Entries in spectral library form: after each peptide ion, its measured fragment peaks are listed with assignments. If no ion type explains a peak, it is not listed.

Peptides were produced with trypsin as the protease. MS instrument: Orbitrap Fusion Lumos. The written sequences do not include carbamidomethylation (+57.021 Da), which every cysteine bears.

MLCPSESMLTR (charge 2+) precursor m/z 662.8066
104.053 31 imm M
133.043 261 imm C(cam)
175.119 33 y1
217.136 263 a2
245.131 92 b2
258.090 15 int. CP
274.122 14 int. LC
276.166 21 y2
345.123 14 int. CPS
377.166 16 a3
389.251 16 y3
405.162 92 b3
520.292 27 y4
607.322 118 y5
645.288 11 int. PSESML
736.363 58 y6
805.391 17 y7-H2O
823.396 147 y7
902.435 37 y8-H2O
903.427 24 y8-NH3
920.448 999 y8
1062.467 102 y9-H2O
1080.478 323 y9
1193.571 23 y10
Match probability: 0.99

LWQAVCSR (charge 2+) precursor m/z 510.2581
101.070 70 imm Q
159.092 106 imm W
171.112 30 int. AV
175.119 47 y1
245.125 36 y2-NH3
262.149 42 y2
272.175 310 a2
299.171 28 int. QAV
300.170 216 b2
315.144 33 int. WQ
351.672 113 y6-H2O++
405.156 47 y3-NH3
411.195 25 b3-NH3
422.177 100 y3
521.249 132 y4
592.285 527 y5
702.338 70 y6-H2O
703.319 246 y6-NH3
720.344 999 y6
906.428 177 y7
Match probability: 0.99

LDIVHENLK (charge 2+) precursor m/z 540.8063
110.071 110 imm H
129.102 193 y1-H2O
130.086 103 y1-NH3
147.113 178 y1
185.165 76 int. IV-CO
201.123 207 a2
213.160 28 int. IV
229.118 314 b2
237.135 43 int. VH
260.197 42 y2
267.109 51 int. HE
314.208 27 a3
342.202 202 b3
350.220 24 int. IVH
363.139 43 int. HEN-H2O
366.179 31 int. VHE
374.239 150 y3
381.151 65 int. HEN
465.246 27 int. DIVH
479.262 28 int. IVHE
480.222 34 int. VHEN
494.234 131 int. HENL
503.282 221 y4
578.328 38 b5
622.326 41 y5-H2O
623.316 45 y5-NH3
640.340 999 y5
707.375 56 b6
739.408 719 y6
793.416 26 a7
821.415 186 b7
852.492 435 y7
934.499 44 b8
950.487 46 y8-NH3
967.519 563 y8
1080.604 309 parent
Match probability: 0.99

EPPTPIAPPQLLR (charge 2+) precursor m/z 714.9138
199.107 259 a2
209.092 144 b2-H2O
227.102 50 b2
282.182 189 int. PIA
296.157 68 a3
306.145 53 b3-H2O
407.192 78 b4-H2O
626.403 55 y5
706.427 78 y6-NH3
723.450 828 y6
794.488 618 y7
907.577 101 y8
1004.625 999 y9
1105.672 72 y10
1202.726 395 y11
1299.776 168 y12
Match probability: 0.99